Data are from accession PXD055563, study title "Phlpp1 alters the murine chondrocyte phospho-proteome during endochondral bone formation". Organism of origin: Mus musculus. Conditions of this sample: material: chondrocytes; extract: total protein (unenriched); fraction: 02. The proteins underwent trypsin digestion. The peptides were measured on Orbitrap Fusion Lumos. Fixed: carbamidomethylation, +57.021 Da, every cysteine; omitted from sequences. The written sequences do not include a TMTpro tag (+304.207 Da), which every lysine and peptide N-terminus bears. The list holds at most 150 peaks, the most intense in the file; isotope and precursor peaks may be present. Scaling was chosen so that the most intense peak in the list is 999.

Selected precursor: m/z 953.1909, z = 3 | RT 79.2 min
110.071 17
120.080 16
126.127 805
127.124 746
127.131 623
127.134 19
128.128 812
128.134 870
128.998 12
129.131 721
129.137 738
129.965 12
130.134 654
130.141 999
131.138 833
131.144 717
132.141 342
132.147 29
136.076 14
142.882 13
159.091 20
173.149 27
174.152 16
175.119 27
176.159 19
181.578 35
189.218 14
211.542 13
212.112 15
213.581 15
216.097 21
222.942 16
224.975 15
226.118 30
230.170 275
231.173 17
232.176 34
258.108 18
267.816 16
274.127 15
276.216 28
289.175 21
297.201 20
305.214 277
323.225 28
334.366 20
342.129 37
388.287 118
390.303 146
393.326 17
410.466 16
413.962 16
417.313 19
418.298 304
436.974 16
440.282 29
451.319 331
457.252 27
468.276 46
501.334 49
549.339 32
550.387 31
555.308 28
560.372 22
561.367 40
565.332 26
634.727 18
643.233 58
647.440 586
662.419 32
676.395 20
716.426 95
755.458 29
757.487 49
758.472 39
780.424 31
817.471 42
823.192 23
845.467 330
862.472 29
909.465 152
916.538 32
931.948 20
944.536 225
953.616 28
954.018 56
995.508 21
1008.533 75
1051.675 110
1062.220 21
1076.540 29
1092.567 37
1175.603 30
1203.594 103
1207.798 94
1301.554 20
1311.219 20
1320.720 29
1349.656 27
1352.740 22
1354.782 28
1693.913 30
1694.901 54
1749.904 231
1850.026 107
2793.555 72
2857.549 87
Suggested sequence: LM[Oxidation]SQEVPEDWDKQPVK, probability 0.99
Elemental formula: C109[13C]21H208N24[15N]6O38S | Monoisotopic mass: 2856.5513 Da | Error: -0.2 ppm | Share of listed intensity explained: 83% | Bonds covered: 10 of 15 | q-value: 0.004 | Peptide ends: one end was not made by the enzyme | Stretches of unproven order: S3-Q4, P7-D9, W10-D11, K12-Q13
Fragment ions: 126.127: reporter | 127.124: reporter | 127.131: reporter | 127.134: reporter | 128.128: reporter | 128.134: reporter | 129.131: reporter | 129.137: reporter | 130.134: reporter | 130.141: reporter | 131.138: reporter | 131.144: reporter | 132.141: reporter | 132.147: reporter | 159.091: immonium W | 305.214: intact tag | 342.129: internal PED | 390.303: a1+ | 418.298: b1+ | 451.319: y1+ | 501.334: b2-CH4SO+ | 550.387: y2+ | 565.332: b2+ | 643.233: internal PEDWD | 647.440: y3+ | 676.395: internal DKQ | 716.426: b4-CH4SO+ | 757.487: y4-H2O+ | 758.472: y4-NH3+ | 780.424: b4+ | 845.467: b5-CH4SO+ | 862.472: internal WDKQ | 909.465: b5+ | 944.536: b6-CH4SO+ | 1008.533: b6+ | 1207.798: y5+ | 1349.656: b9+ | 1850.026: y10+ | 2857.549: prec+